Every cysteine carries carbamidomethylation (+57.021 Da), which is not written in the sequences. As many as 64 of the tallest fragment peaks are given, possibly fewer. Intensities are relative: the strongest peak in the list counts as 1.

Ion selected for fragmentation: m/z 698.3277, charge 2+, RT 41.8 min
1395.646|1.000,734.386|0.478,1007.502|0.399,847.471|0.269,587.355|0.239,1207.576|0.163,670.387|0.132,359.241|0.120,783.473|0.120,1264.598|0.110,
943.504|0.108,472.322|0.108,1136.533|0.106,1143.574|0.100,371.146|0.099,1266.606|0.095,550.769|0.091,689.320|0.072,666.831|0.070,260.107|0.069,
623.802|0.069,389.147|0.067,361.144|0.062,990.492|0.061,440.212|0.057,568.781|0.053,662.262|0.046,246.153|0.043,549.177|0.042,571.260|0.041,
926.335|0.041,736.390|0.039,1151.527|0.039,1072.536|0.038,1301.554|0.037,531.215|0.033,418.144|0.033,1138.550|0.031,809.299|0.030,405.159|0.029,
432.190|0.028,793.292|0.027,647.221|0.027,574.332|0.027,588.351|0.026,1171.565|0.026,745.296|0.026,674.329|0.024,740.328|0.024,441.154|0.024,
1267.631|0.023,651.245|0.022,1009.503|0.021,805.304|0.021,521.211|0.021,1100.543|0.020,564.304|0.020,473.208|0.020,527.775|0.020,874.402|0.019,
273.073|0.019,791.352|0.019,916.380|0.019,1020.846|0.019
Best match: MGAECIM[Oxidation]DLLAR
Probability correct: 99%
Competing matches: none in contention
Mods: oxidation on M7
Chemical formula: C56H98N16O19S3
Mass error: +3.7 ppm
Matched intensity: 75%
Cleavages seen: 10 of 11
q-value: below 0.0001
Taxon: Flavobacterium johnsoniae
Observed mass: 1394.641 Da
Order taken from the database: A11-R12
Fragment matches: 246.15 (y2), 359.24 (y3), 472.32 (y4), 587.36 (y5), 734.39 (y6), 847.47 (y7), 1007.50 (y8), 1136.53 (y9), 568.78 (y9^2), 1207.58 (y10), 1264.60 (y11), 260.11 (b3), 389.15 (b4), 549.18 (b5), 662.26 (b6), 809.30 (b7), 670.39 (y6-CH4SO), 783.47 (y7-CH4SO), 943.50 (y8-CH4SO), 990.49 (y8-NH3), 1143.57 (y10-CH4SO), 623.80 (y11-H2O^2), 745.30 (b7-CH4SO), 689.32 (parent-H2O^2), 1395.65 (parent)

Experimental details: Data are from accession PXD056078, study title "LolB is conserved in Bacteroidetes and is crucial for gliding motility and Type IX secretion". The sample was sourced from Flavobacterium johnsoniae. The digest was prepared with trypsin. Measured on timsTOF Pro.